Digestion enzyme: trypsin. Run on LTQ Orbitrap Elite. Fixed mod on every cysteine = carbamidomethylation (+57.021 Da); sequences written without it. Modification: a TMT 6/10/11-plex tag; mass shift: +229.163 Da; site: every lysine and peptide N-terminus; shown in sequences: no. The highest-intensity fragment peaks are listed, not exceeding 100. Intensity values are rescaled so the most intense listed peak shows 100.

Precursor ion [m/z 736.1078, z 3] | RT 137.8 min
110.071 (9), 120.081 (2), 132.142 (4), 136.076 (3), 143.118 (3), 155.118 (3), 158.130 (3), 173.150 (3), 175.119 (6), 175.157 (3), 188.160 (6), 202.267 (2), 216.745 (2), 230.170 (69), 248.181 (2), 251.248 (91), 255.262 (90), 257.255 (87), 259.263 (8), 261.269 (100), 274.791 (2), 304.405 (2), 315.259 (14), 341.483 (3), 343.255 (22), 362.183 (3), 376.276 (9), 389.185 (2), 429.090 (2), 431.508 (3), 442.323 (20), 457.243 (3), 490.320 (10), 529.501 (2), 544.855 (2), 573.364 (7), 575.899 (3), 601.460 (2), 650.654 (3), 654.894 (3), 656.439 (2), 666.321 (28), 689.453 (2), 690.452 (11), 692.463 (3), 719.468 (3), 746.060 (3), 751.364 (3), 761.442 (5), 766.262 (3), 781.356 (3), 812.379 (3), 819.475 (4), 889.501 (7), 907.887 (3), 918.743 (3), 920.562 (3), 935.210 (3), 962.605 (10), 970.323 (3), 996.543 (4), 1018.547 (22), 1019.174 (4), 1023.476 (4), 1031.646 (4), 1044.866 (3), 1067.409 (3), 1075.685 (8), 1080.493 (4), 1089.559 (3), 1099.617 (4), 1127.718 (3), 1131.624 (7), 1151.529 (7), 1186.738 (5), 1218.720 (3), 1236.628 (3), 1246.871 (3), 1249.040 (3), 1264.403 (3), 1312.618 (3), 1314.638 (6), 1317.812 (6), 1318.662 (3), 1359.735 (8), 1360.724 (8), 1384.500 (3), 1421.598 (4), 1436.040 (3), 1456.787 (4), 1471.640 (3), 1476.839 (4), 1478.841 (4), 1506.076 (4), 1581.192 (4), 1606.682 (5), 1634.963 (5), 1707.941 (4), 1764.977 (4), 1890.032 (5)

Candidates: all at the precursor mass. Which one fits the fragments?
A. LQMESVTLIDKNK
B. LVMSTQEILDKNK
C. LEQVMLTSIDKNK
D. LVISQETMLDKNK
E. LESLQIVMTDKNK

B, sequence LVMSTQEILDKNK.

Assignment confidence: 99%
Peak labels: [(230.170, "tag ion"), (315.259, "a1"), (343.255, "b1"), (376.276, "y1"), (442.323, "b2"), (490.320, "y2"), (573.364, "b3"), (761.442, "b5"), (889.501, "b6"), (962.605, "y4"), (1018.547, "b7"), (1075.685, "y5"), (1131.624, "b8"), (1317.812, "y7"), (1359.735, "b10"), (1764.977, "y11")]